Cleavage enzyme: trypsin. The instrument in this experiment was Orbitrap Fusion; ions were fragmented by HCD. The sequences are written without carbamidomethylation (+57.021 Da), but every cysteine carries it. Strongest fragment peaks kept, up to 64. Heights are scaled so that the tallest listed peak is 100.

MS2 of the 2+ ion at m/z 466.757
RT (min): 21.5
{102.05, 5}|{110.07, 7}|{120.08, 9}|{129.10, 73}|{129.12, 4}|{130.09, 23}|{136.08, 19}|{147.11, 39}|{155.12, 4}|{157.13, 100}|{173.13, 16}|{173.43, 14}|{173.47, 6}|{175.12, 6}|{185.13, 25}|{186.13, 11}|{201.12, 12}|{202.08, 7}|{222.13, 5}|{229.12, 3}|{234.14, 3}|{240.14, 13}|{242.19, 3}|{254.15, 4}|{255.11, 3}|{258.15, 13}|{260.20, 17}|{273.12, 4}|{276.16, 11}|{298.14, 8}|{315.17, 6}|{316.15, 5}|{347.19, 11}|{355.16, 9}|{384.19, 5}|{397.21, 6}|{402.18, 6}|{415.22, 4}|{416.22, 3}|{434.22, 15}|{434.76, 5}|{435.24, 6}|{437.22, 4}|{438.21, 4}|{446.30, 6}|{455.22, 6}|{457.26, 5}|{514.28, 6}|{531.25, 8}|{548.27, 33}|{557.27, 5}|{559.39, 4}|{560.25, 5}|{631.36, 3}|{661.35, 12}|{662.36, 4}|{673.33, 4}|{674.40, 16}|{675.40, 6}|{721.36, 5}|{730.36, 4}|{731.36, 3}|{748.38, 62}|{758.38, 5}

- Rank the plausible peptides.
  ALSINSAEK
Match confidence: 99%

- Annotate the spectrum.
  imm E = 102.05; y1-H2O = 129.10; y1-NH3 = 130.09; y1 = 147.11; a2 = 157.13; int LS-CO = 173.13; b2 = 185.13; int LS = 201.12; int NS = 202.08; b3-H2O = 254.15; y2-H2O = 258.15; int NSA = 273.12; y2 = 276.16; int SIN = 315.17; y3 = 347.19; y4-H2O = 416.22; y4 = 434.22; y5 = 548.27; y6 = 661.35; y7-NH3 = 731.36; y7 = 748.38